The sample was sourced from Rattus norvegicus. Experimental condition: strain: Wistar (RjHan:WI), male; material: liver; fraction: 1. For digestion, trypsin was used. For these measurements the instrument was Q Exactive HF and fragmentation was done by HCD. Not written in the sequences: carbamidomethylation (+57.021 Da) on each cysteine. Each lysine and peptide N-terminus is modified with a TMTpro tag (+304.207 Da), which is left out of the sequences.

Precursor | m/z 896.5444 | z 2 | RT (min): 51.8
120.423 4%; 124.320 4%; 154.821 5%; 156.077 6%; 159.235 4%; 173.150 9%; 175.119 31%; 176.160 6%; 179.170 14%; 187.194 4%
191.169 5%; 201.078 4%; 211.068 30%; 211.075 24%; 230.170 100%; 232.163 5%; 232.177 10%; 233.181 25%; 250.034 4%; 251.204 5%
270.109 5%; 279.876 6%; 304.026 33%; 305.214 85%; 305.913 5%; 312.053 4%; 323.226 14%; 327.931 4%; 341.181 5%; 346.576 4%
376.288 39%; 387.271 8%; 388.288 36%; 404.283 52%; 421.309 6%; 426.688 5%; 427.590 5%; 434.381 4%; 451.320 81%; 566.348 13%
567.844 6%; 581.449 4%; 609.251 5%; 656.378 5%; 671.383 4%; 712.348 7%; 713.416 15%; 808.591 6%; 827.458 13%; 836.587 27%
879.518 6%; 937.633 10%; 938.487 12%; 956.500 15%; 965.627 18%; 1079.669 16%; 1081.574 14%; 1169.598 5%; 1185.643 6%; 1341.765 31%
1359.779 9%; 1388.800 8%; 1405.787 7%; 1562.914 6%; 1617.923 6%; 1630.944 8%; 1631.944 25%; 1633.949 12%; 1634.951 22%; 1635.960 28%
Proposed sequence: VKENFDK (firm)
Elemental formula: C63[13C]21H137N13[15N]6O22
Monoisotopic mass: 1791.0712 Da
Backbone bonds with an ion: 6 of 6
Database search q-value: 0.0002
Source protein: Retinol-binding protein 4 (Rbp4, P04916)
Position in protein: 29-35
Taxon: Rattus norvegicus
Observed mass: 1791.074 Da
Order not fixed by the main ion series: none
Peak labels: 305.21 is intact tag | 376.29 is a1 | 404.28 is b1 | 451.32 is y1 | 566.35 is y2 | 671.38 is b6^2 | 713.42 is y3 | 808.59 is a2 | 827.46 is y4 | 836.59 is b2 | 937.63 is a3 | 938.49 is y5-18 | 956.50 is y5 | 965.63 is b3 | 1079.67 is b4 | 1341.77 is b6 | 1388.80 is y6